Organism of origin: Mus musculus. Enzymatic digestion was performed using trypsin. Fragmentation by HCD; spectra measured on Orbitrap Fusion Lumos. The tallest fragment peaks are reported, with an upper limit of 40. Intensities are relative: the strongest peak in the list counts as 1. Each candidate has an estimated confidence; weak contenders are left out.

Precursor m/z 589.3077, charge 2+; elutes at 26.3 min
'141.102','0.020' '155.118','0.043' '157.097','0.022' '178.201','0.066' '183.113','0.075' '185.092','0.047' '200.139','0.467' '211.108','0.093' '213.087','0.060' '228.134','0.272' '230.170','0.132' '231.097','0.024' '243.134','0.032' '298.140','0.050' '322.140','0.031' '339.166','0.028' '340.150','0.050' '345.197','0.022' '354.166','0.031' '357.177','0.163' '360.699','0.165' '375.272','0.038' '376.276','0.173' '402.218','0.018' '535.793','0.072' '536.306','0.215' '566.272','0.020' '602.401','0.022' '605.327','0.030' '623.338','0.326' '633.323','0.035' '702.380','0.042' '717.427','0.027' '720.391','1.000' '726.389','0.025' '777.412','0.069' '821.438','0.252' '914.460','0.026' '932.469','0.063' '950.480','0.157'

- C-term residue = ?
  Lysine, K.

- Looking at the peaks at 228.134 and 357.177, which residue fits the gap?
  The spacing of 129.043 matches glutamate (E), whose residue mass is 129.043.

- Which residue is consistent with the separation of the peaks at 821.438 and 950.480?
  The spacing of 129.042 matches glutamate (E), whose residue mass is 129.043.

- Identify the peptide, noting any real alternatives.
  1. NLETPSC[Carbamidomethyl]K[TMT6plex]: 99%

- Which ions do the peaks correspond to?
  720.391 = y4 | 200.139 = a2 | 623.338 = y3 | 228.134 = b2 | 821.438 = y5 | 536.306 = y2 | 376.276 = y1 | 360.699 = y4 2+ | 357.177 = b3 | 950.480 = y6 | 230.170 = intact tag | 211.108 = b2-NH3 | 932.469 = y6-H2O | 213.087 = int ET-H2O | 340.150 = b3-NH3 | 185.092 = int PS | 702.380 = y4-H2O | 243.134 = int LE | 605.327 = y3-H2O | 339.166 = b3-H2O | 231.097 = int ET | 157.097 = int PS-CO | 402.218 = y5-H2O 2+